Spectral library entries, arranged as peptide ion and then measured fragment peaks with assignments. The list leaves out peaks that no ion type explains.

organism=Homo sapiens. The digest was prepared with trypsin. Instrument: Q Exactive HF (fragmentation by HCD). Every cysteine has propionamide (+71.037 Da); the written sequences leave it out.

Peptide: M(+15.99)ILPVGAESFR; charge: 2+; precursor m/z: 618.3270
86.097	496	immonium L/I
101.071	55	GA-28 internal
102.055	51	immonium E
104.053	34	immonium M
112.087	11	immonium R-17
120.081	178	immonium F
129.065	11	GA internal
158.092	19	y1-17
175.119	123	y1
183.148	34	LP-28 internal
197.128	96	b2-64
211.145	14	LP internal
233.131	465	a2
235.108	17	SF internal
254.150	15	PVG internal
261.126	371	b2
310.212	150	b3-64
325.184	14	PVGA internal
356.197	39	b3-18
374.210	400	b3
409.218	52	y3
431.722	76	y8^2+
454.230	14	PVGAE internal
538.263	20	y4
666.318	141	y6
765.389	69	y7
844.427	21	y8-18
845.416	42	y8-17
862.439	999	y8
975.522	185	y9
ID confidence: 99%

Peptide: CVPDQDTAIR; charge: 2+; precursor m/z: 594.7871
84.045	40	immonium Q-17
86.097	367	immonium L/I
88.040	26	immonium D
101.071	27	immonium Q
147.059	171	a1
175.119	144	y1
246.126	999	a2
274.121	110	b2
341.146	48	PDQ internal
458.229	227	y8^2+
460.287	107	y4
575.316	37	y5
703.375	247	y6
818.396	148	y7
915.450	720	y8
ID confidence: 99%